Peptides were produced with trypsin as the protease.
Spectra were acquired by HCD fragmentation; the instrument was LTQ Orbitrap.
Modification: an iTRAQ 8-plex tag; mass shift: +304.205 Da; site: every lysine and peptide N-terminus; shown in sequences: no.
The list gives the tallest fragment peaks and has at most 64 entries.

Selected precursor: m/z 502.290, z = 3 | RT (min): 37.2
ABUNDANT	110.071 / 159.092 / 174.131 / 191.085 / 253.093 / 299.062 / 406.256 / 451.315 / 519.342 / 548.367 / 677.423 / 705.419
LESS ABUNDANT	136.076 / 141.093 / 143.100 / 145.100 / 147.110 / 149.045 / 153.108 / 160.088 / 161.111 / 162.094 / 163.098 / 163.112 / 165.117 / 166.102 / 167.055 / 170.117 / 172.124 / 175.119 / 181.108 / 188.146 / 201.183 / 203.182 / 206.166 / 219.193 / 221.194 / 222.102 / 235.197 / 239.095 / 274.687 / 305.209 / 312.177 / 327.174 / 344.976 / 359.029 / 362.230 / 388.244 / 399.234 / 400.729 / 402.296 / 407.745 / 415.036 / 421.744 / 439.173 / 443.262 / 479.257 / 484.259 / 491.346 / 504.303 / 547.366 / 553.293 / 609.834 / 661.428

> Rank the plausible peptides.
TLWHDPK (probable)

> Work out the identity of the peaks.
{"110.071": "H immonium", "159.092": "W immonium", "253.093": "internal-HD", "274.687": "y2²⁺", "305.209": "cleaved tag", "400.729": "y4²⁺", "406.256": "b1", "421.744": "b4²⁺", "439.173": "internal-WHD", "451.315": "y1", "479.257": "b5²⁺", "491.346": "a2", "519.342": "b2", "548.367": "y2", "677.423": "a3", "705.419": "b3"}

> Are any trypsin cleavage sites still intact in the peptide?
No, none.

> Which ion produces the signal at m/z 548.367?
Assignment for m/z 548.367: y2, i.e. the last 2 residues (PK), charge 1+.

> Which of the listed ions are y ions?
y1, y2 and y4.

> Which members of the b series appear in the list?
b1, b2, b3, b4 and b5.